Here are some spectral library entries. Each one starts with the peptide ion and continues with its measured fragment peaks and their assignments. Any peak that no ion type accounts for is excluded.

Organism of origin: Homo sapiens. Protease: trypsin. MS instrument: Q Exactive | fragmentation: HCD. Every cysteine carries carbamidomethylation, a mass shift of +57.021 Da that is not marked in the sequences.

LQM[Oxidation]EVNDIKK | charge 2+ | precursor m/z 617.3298
129.102,"0.733" y1-18
130.086,"0.179" y1-17
147.113,"0.301" y1
214.154,"0.066" a2
225.123,"0.263" b2-17
242.149,"0.650" b2
242.186,"0.075" int IK
257.196,"0.054" y2-18
259.075,"0.092" int M[Oxidation]E-18
275.207,"0.257" y2
277.084,"0.070" int M[Oxidation]E
325.186,"0.040" b3-64
343.160,"0.049" int EVN
376.153,"0.077" int M[Oxidation]EV
388.291,"0.200" y3
389.184,"0.081" b3
442.227,"0.040" int VNDI
458.186,"0.042" int EVND
464.758,"0.092" y8-64^2
496.757,"0.117" y8^2
503.320,"0.087" y4
518.226,"0.043" b4
551.781,"0.271" y9-18^2
552.274,"0.446" y9-17^2
560.785,"0.110" y9^2
585.328,"0.169" prec-64^2
716.429,"0.283" y6
827.460,"0.048" y7-18
828.352,"0.044" b7-18
829.343,"0.037" b7-17
845.470,"0.406" y7
846.365,"0.064" b7
928.507,"0.779" y8-64
974.491,"0.052" y8-18
992.505,"1.000" y8
1103.534,"0.100" y9-17
Confidence in the match: confident